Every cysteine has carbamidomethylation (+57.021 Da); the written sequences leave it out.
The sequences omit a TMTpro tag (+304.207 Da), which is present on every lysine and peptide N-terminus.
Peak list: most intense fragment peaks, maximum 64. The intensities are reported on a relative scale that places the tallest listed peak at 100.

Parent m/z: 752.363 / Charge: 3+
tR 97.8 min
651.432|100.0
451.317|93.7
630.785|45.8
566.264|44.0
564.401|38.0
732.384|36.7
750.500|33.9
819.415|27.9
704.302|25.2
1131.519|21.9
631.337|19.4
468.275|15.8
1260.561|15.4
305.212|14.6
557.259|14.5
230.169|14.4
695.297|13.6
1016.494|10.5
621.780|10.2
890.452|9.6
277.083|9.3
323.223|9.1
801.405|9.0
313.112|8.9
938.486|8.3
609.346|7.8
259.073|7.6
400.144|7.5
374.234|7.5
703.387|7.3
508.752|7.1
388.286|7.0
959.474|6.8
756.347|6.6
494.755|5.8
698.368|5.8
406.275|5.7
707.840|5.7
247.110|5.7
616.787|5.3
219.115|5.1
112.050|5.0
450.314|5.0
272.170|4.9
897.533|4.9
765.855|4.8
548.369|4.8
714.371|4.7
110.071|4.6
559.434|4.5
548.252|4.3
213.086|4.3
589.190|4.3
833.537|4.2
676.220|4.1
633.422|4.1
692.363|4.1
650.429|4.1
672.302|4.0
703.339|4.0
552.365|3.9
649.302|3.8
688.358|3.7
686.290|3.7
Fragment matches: 451.317 = y1+ | 564.401 = y2+ | 651.432 = y3+ | 750.500 = y4+ | 897.533 = y5+ | 468.275 = b1+ | 631.337 = b2+ | 732.384 = b3+ | 819.415 = b4+ | 890.452 = b5+ | 633.422 = y3-H2O+ | 833.537 = y5-CH4SO+ | 714.371 = b3-H2O+ | 801.405 = b4-H2O+ | 959.474 = b6-H3PO4+ | 1016.494 = b7-H3PO4+ | 1131.519 = b8-H3PO4+ | 1260.561 = b9-H3PO4+ | 219.115 = int M(+15.99)V-CO | 247.110 = int M(+15.99)V | 259.073 = int EM(+15.99)-H2O | 277.083 = int EM(+15.99) | 305.212 = cleaved tag
Top candidate: YYTSAS(+79.97)GDEM(+15.99)VSLK
Confidence: high
Molecular formula: C83[13C]14H154N17[15N]4O35PS
Monoisotopic mass: 2254.0726 Da
Bonds covered: 10 of 13
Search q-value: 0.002
Precursor neutral mass: 2254.067 Da
Order not shown by the fragments: S6-E9

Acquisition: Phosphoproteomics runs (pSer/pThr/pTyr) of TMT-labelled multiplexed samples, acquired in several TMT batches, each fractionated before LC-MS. Experimental condition: fraction: 1. Protease: trypsin. Peptides were fragmented with HCD.